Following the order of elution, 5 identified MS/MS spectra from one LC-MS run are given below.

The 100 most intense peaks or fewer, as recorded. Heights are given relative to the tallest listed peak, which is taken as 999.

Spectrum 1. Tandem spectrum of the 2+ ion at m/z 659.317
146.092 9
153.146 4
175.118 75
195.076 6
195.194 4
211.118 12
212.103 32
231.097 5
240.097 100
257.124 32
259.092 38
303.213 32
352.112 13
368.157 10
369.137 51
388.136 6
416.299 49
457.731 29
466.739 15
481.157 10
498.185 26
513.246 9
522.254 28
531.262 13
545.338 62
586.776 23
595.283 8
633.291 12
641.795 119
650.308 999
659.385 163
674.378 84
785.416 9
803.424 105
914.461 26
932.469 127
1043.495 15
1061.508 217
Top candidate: QQEEEEELKR (prob. 99%)
Modifications: none
Backbone bonds with an ion: 9 of 9
Measured neutral mass: 1316.619 Da
Order not fixed by the main ion series: none
Peaks accounted for: 650.308 (precursor-H2O++), 1061.508 (y8), 932.469 (y7), 803.424 (y6), 240.097 (b2-NH3), 674.378 (y5), 175.118 (y1), 545.338 (y4), 369.137 (b3-NH3), 416.299 (y3), 259.092 (internal-EE), 303.213 (y2), 257.124 (b2), 457.731 (y7-H2O++), 522.254 (y8-H2O++), 498.185 (b4-NH3), 914.461 (y7-H2O), 586.776 (y9-NH3++), 466.739 (y7++), 1043.495 (y8-H2O), 531.262 (y8++), 368.157 (b3-H2O), 785.416 (y6-H2O), 595.283 (y9++), 388.136 (internal-EEE), 231.097 (internal-EE-CO)

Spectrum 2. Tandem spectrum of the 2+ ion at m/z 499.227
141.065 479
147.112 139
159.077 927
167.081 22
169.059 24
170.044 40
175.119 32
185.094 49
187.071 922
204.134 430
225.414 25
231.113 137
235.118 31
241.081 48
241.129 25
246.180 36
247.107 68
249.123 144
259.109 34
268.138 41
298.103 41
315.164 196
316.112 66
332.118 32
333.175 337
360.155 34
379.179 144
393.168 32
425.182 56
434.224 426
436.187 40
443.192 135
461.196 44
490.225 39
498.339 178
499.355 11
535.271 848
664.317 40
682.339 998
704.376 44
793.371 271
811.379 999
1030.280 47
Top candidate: GEEFTTEGK (prob. 99%)
Modifications: none
Backbone bonds with an ion: 7 of 8
Measured neutral mass: 996.439 Da
Order not fixed by the main ion series: G1-E2
Peaks accounted for: 811.379 (y7), 682.339 (y6), 159.077 (a2), 187.071 (b2), 535.271 (y5), 204.134 (y2), 434.224 (y4), 333.175 (y3), 793.371 (y7-H2O), 315.164 (y3-H2O), 249.123 (internal-FT), 147.112 (y1), 231.113 (internal-FT-H2O), 316.112 (b3), 268.138 (y5++), 298.103 (b3-H2O), 490.225 (precursor-H2O++), 169.059 (b2-H2O)

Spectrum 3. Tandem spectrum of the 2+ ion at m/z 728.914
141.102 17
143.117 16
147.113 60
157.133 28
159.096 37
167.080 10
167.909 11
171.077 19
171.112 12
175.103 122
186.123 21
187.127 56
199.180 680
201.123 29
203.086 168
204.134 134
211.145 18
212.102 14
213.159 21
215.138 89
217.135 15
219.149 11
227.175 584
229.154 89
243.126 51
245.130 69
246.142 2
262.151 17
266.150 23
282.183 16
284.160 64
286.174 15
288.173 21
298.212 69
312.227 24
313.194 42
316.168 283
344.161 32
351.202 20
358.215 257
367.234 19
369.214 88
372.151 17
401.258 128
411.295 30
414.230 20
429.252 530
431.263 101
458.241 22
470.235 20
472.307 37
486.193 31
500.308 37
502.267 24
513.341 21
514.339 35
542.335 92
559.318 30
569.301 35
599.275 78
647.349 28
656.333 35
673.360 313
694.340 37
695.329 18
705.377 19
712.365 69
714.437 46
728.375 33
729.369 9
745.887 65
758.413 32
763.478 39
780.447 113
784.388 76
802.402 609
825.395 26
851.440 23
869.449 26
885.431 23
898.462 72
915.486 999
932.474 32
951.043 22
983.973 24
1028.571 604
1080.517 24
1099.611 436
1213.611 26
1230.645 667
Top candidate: LIMAILENQNLGK (prob. 99%)
Modifications: none
Backbone bonds with an ion: 10 of 12
Measured neutral mass: 1455.813 Da
Order not fixed by the main ion series: N10-L11
Peaks accounted for: 915.486 (y8), 199.180 (a2), 1230.645 (y11), 802.402 (y7), 1028.571 (y9), 227.175 (b2), 429.252 (b4), 1099.611 (y10), 673.360 (y6), 316.168 (internal-IMA), 358.215 (b3), 203.086 (internal-MA), 204.134 (y2), 401.258 (a4), 431.263 (y4), 542.335 (b5), 784.388 (y7-H2O), 898.462 (y8-NH3), 245.130 (internal-IM), 298.212 (internal-AIL), 147.113 (y1), 514.339 (a5), 656.333 (y6-NH3), 486.193 (internal-ENQN), 559.318 (y5), 1213.611 (y11-NH3), 186.123 (y2-H2O), 470.235 (internal-NQNL), 414.230 (y4-NH3), 372.151 (internal-ENQ), 143.117 (internal-LG-CO), 217.135 (internal-IM-CO), 171.112 (internal-LG)

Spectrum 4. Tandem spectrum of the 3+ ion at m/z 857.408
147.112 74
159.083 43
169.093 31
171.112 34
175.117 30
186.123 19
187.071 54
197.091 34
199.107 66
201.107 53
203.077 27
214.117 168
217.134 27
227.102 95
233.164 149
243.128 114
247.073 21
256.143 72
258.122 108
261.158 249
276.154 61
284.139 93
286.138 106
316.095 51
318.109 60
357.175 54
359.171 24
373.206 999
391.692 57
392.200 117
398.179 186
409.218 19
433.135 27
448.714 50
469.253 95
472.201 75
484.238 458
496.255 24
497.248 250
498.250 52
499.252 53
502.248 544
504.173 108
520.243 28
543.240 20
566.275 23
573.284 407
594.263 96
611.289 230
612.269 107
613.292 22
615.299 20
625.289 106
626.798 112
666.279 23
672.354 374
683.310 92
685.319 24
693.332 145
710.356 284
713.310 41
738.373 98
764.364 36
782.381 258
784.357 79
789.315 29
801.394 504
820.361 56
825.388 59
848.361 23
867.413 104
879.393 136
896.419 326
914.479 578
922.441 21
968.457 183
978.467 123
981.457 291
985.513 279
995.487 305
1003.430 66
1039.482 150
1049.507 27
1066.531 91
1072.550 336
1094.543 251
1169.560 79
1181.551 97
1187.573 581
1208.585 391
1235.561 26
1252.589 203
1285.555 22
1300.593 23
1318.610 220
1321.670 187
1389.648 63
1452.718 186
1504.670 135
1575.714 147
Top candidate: VNPWNVDAVADAMDSALEVAEPEK (prob. 99%)
Modifications: none
Backbone bonds with an ion: 21 of 23
Measured neutral mass: 2569.202 Da
Order not fixed by the main ion series: V1-N2, P3-W4
Peaks accounted for: 373.206 (y3), 1187.573 (y11), 914.479 (y8), 502.248 (y4), 801.394 (y7), 484.238 (y4-H2O), 573.284 (y5), 672.354 (y6), 1072.550 (y10), 896.419 (b8), 995.487 (b9), 710.356 (b6), 985.513 (y9), 497.248 (b4), 611.289 (b5), 1318.610 (y12), 1252.589 (b12), 398.179 (internal-NPW), 214.117 (b2), 1575.714 (y15), 693.332 (b6-NH3), 879.393 (b8-NH3), 1504.670 (y14), 978.467 (b9-NH3), 392.200 (y7-H2O++), 286.138 (internal-VDA), 1181.551 (b11), 594.263 (b5-NH3), 469.253 (a4), 227.102 (internal-EP), 284.139 (internal-PW), 683.310 (internal-PWNVDA), 1066.531 (b10), 1169.560 (y11-H2O), 147.112 (y1), 256.143 (internal-PW-CO), 199.107 (internal-EP-CO), 1389.648 (y13), 276.154 (y2), 318.109 (internal-DAM), 825.388 (b7), 187.071 (internal-DA), 357.175 (internal-DAVA), 498.250 (b4 iso1), 197.091 (b2-NH3), 171.112 (internal-AV), 1049.507 (b10-NH3), 433.135 (internal-DAMD), 1235.561 (b12-NH3), 1300.593 (y12-H2O), 247.073 (internal-MD), 186.123 (a2)
Likely interfering peptide: FLMLNLNEIESSFR (2+, m/z 856.94): 175.117 (y1), 261.158 (b2), 409.218 (y3), 625.289 (y5), 738.373 (y6), 867.413 (y7), 981.457 (y8), 1094.543 (y9), 1208.585 (y10), 1321.670 (y11)

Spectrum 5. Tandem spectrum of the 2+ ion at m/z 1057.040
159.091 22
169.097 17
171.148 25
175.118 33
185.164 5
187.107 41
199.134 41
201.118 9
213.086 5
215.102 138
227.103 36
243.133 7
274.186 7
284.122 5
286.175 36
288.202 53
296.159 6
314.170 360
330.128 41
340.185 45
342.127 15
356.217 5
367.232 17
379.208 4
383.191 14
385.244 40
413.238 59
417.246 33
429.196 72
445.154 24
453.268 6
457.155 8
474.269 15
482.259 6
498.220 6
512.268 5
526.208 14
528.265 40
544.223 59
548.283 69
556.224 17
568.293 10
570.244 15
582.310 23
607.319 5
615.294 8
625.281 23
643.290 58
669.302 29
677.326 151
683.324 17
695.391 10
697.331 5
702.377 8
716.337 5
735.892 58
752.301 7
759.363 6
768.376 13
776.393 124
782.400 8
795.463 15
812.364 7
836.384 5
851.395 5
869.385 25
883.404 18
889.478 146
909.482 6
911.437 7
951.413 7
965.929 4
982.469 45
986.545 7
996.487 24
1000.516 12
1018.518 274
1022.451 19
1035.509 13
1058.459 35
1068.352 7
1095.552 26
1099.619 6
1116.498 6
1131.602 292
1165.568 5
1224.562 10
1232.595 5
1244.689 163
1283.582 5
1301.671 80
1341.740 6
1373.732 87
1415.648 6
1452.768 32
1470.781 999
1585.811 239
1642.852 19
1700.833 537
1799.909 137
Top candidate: VDVVDDPELLELVEMELR (prob. 99%)
Modifications: none
Backbone bonds with an ion: 16 of 17
Measured neutral mass: 2112.065 Da
Order not fixed by the main ion series: V1-D2
Peaks accounted for: 1470.781 (y12), 1700.833 (y14), 314.170 (b3), 1131.602 (y9), 1018.518 (y8), 1585.811 (y13), 1244.689 (y10), 677.326 (y5), 889.478 (y7), 215.102 (b2), 1799.909 (y15), 776.393 (y6), 1373.732 (y11), 429.196 (internal-DVVD), 548.283 (y4), 413.238 (b4), 643.290 (b6), 735.892 (y12++), 288.202 (y2), 982.469 (b9), 340.185 (internal-PEL), 330.128 (internal-VDD), 187.107 (a2), 385.244 (a4), 528.265 (b5), 227.103 (internal-PE), 286.175 (a3), 417.246 (y3), 175.118 (y1), 1452.768 (y12-H2O), 1095.552 (b10), 869.385 (b8), 582.310 (internal-PELLE), 625.281 (b6-H2O), 342.127 (internal-DPE), 1000.516 (y8-H2O), 695.391 (internal-PELLEL), 615.294 (a6), 457.155 (internal-DDPE), 243.133 (internal-EL), 296.159 (b3-H2O), 453.268 (internal-PELL), 759.363 (y6-NH3), 356.217 (internal-ELL), 213.086 (internal-DP)

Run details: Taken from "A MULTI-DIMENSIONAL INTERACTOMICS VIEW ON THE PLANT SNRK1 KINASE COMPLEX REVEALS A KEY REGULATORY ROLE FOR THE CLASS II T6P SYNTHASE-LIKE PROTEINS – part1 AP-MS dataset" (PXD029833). Sampled organism(s): Arabidopsis thaliana. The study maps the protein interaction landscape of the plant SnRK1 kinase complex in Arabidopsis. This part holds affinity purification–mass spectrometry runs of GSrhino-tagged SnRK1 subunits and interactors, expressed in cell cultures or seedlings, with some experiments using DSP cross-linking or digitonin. GSrhino tag affinity purification on IgG magnetic beads from total protein extracts (some with DSP cross-linking or digitonin, or TAP), on-bead or in-solution Trypsin/Lys-C digestion, label-free LC-MS/MS on LTQ Orbitrap Velos or Q Exactive. For digestion, trypsin was used.